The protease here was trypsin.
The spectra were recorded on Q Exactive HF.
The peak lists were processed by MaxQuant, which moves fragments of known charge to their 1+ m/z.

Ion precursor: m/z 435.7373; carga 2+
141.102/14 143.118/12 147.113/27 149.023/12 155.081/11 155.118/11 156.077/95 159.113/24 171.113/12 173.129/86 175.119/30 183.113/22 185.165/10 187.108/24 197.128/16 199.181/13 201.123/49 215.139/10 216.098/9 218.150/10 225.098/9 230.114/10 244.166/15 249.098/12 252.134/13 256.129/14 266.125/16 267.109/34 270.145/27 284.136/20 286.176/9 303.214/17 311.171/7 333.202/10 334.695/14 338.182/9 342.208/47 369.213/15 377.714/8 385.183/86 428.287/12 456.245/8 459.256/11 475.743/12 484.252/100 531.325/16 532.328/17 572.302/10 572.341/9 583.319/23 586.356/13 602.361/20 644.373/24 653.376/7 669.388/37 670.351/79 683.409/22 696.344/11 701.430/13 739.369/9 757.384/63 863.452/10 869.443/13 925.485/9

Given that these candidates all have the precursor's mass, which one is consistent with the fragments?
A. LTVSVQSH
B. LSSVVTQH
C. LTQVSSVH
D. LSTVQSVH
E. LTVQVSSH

Option B: LSSVVTQH.

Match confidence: 99%
Interpreted peaks: 156.08 = y1, 159.11 = internal-SV-CO, 173.13 = a2, 183.11 = b2-H2O, 187.11 = internal-SV, 201.12 = b2, 230.11 = internal-TQ, 266.13 = y2-H2O, 267.11 = y2-NH3, 270.15 = b3-H2O, 284.14 = y2, 286.18 = internal-SVV, 369.21 = b4-H2O, 385.18 = y3, 484.25 = y4, 583.32 = y5, 670.35 = y6, 739.37 = y7-H2O, 757.38 = y7